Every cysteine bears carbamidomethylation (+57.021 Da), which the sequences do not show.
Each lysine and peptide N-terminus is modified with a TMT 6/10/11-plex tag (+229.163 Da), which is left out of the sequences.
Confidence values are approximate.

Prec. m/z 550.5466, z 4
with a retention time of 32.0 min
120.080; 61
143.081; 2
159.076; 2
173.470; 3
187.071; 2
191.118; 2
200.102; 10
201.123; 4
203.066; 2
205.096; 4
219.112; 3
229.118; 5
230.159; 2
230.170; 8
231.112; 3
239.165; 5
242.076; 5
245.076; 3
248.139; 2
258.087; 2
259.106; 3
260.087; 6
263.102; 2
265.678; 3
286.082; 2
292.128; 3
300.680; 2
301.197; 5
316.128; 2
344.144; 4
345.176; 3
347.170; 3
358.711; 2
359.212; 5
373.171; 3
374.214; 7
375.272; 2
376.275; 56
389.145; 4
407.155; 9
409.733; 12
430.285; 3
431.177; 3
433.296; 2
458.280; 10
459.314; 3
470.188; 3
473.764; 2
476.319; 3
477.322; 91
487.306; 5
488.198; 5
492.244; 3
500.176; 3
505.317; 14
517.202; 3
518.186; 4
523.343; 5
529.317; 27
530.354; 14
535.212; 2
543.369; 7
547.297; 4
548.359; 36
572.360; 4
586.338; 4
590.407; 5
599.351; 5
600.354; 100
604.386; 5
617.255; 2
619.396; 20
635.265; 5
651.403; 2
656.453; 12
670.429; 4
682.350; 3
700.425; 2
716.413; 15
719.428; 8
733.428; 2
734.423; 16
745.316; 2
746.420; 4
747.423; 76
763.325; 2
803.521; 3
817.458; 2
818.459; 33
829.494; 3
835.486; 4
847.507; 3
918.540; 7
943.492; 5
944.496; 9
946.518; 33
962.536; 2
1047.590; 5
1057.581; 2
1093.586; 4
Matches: {"EVAAFAQFGSDLDAATK": 0.99}
Molecular formula: C93[13C]8H157N21[15N]2O31
Source protein: ATP synthase subunit alpha (CTHT_0073120, G0SHR7)
Residues: 440-456
Taxon: Chaetomium thermophilum
Residues whose order the peaks leave open: G9-S10
Interpreted peaks: 600.354 (b4), 477.322 (y2), 747.423 (b5), 120.080 (F immonium), 376.275 (y1), 548.359 (y3), 946.518 (b7), 818.459 (b6), 529.317 (b3), 619.396 (y4), 734.423 (y5), 716.413 (y5-H2O), 530.354 (y3-H2O), 458.280 (b2), 200.102 (int(AQ)), 407.155 (int(FGSD)), 719.428 (a5), 230.170 (tag ion), 260.087 (int(GSD)), 239.165 (y2^2), 242.076 (int(GSD-H2O)), 229.118 (int(DL)), 359.212 (b1), 301.197 (y4-H2O^2), 201.123 (int(DL-CO)), 344.144 (int(DLD)), 1093.586 (b8), 205.096 (int(FG)), 572.360 (a4), 219.112 (int(AF)), 265.678 (y3-H2O^2), 829.494 (y6-H2O), 347.170 (int(FAQ)), 430.285 (a2), 847.507 (y6), 459.314 (y2-H2O), 292.128 (int(FGS)), 373.171 (int(GSDL)), 682.350 (y11-H2O^2), 431.177 (int(SDLD)), 191.118 (int(AF-CO)), 187.071 (int(DA)), 358.711 (y5-H2O^2), 159.076 (int(DA-CO)), 962.536 (y7), 230.159 (y2-H2O^2), 203.066 (int(SD)), 143.081 (int(AA))

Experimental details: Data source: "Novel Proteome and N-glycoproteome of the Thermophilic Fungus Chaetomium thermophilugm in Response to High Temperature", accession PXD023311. The sample derives from Thermochaetoides thermophila. The sample: strain: CGMCC 3.17990; material: mycelium; medium: CCM medium; time: 3 days growth; temperature: 30, 50 and 55 °C mixed in one TMT set; fraction: 17. Protein digestion was performed with trypsin. Recorded with HCD fragmentation (instrument: Q Exactive Plus).